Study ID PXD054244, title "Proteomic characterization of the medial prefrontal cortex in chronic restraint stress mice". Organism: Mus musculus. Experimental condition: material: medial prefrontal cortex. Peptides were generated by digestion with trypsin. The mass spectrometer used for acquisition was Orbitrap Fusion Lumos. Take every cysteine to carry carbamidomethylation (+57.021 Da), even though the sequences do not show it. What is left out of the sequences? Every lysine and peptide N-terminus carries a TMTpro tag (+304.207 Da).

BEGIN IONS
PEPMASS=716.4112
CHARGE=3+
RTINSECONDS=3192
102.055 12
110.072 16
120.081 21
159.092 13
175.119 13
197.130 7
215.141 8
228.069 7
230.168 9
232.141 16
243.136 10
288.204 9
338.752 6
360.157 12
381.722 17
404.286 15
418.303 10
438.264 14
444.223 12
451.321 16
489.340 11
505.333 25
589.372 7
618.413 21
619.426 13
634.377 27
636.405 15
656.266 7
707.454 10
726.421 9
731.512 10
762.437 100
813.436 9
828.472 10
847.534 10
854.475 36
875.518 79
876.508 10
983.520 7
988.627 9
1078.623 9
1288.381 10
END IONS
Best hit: VTIITDEMLTHSITLR, probability 99%
Modified residues: only the fixed ones | Error: +5.8 ppm | Cleavages seen: 8 of 15 | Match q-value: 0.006 | Taxon: Mus musculus | Precursor neutral mass: 2146.212 Da
Assignments:
  175.119 y1 +R
  288.204 y2 +L
  589.372 y5 +SIT
  726.421 y6 +H
  404.286 b1 +V
  505.333 b2 +T
  618.413 b3 +I
  731.512 b4 +I
  813.436 y14-NH3(2+)
  102.055 imm(E)
  110.072 imm(H)